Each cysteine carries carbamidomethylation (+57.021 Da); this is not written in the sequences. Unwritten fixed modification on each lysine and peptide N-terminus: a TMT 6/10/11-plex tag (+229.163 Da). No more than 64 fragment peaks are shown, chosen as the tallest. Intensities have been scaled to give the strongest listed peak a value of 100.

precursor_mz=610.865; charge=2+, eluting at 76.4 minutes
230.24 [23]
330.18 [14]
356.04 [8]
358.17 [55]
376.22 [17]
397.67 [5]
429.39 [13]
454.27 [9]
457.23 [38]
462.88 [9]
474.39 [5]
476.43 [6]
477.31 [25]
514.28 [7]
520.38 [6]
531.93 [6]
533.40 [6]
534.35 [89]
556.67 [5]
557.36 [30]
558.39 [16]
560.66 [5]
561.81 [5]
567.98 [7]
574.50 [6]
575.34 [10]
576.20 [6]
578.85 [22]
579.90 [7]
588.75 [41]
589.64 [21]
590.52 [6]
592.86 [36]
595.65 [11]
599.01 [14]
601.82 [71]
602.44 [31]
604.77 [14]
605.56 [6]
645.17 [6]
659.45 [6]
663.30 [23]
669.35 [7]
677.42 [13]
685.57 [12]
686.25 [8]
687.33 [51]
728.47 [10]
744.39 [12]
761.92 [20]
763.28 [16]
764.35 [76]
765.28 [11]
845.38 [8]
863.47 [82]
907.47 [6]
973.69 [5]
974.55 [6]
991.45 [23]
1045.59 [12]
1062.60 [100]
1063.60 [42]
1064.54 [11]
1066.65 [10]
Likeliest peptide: QVTEGTK (99%)
Chemical formula: C47[13C]8H95N11[15N]2O17; Theoretical neutral mass: 1219.7178 Da; Intensity explained: 46%; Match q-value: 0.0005; Measured neutral mass: 1219.715 Da; Residues the ladder does not order: none
Interpreted peaks: 534.35 [y3], 863.47 [y6], 764.35 [y5], 601.82 [parent-H2O²⁺], 358.17 [b1], 687.33 [b4], 457.23 [b2], 477.31 [y2], 663.30 [y4], 376.22 [y1], 330.18 [a1], 429.39 [a2], 744.39 [b5], 765.28 [y5 M+1], 845.38 [b6], 669.35 [b4-H2O]

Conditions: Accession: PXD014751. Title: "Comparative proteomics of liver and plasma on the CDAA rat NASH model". Taxon: Rattus norvegicus. Conditions of this sample: strain: Han Wistar (RjHan:WI); time: 12 weeks on diet; diet: CDAA and CSAA animals mixed in one TMT plex. Digestion enzyme: trypsin. Fragment spectra were generated by CID and measured on Orbitrap Fusion Lumos. Fragment tolerance: 0.5 m/z.